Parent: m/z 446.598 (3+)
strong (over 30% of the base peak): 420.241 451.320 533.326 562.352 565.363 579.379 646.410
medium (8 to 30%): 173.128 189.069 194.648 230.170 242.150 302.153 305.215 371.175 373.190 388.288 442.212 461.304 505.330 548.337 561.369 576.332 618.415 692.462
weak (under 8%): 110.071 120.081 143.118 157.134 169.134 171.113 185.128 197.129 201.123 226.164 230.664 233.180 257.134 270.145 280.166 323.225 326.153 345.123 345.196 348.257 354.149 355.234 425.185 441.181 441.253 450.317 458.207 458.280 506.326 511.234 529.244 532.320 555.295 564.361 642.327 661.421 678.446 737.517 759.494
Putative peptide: MGLALSSLNK[TMTpro]
Confidence in the match: 99%
Other possibilities: none
Monoisotopic mass: 1336.7709 Da; Share of listed intensity explained: 35%; Backbone bonds with an ion: 6 of 9; Organism: Rattus norvegicus; Neutral mass: 1336.772 Da
Ions assigned:
| m/z | ion |
|---|---|
| 451.320 | y_1 |
| 565.363 | y_2 |
| 305.215 | cleaved tag |
| 548.337 | y_2-NH3 |
| 242.150 | GLA internal |
| 302.153 | b_3 |
| 373.190 | b_4 |
| 189.069 | b_2 |
| 678.446 | y_3 |
| 355.234 | GLAL internal |
| 345.196 | a_4 |
| 555.295 | b_6-H2O |
| 226.164 | y_1++ |
| 642.327 | b_7-H2O |
| 661.421 | y_3-NH3 |

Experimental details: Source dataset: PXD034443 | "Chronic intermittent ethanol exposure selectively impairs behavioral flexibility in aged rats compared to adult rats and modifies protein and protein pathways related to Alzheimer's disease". Organism: Rattus norvegicus. Sample details: material: hippocampus; time: young adult (8 weeks old at start); tmt mix: ethanol gavage and water gavage rats; fraction: 10. For digestion, trypsin was used. The instrument in this experiment was Q Exactive HF.